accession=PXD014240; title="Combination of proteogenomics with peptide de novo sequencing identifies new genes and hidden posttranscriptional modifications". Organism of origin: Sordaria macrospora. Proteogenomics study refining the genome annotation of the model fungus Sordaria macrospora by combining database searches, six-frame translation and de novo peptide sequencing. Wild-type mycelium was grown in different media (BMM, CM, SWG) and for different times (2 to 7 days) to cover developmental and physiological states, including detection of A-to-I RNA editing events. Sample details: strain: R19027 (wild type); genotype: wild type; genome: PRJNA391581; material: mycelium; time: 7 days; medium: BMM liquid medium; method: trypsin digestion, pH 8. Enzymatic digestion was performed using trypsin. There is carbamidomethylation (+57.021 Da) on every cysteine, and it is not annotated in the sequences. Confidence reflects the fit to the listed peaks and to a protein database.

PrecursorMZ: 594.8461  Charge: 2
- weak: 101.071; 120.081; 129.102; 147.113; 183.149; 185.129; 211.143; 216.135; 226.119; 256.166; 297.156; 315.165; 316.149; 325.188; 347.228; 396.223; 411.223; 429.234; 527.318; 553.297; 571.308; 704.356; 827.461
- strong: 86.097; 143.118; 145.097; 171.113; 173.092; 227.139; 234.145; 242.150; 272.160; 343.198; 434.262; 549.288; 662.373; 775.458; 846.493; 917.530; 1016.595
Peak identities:
86.097: immonium L/I
129.102: y1-H2O
143.118: internal-AV-CO
145.097: a2
147.113: y1
171.113: internal-AV
173.092: b2
185.129: internal-AL
216.135: y2-H2O
234.145: y2
242.150: internal-AVA
256.166: internal-AAL
272.160: b3
316.149: internal-LDS
325.188: b4-H2O
343.198: b4
347.228: y3
396.223: b5-H2O
429.234: internal-LLDS
434.262: y4
527.318: b6
549.288: y5
662.373: y6
775.458: y7
846.493: y8
917.530: y9
1016.595: y10
Rank 1: TAVAALLDSISK [very strong]
Modifications: none
Chemical formula: C52H93N13O18
Monoisotopic mass: 1187.6762 Da
Backbone bonds with an ion: 10 of 11
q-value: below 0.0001
From protein: Structural maintenance of chromosomes protein (SMACR_01999, A0A8S8ZS30)
Residues: 1134-1145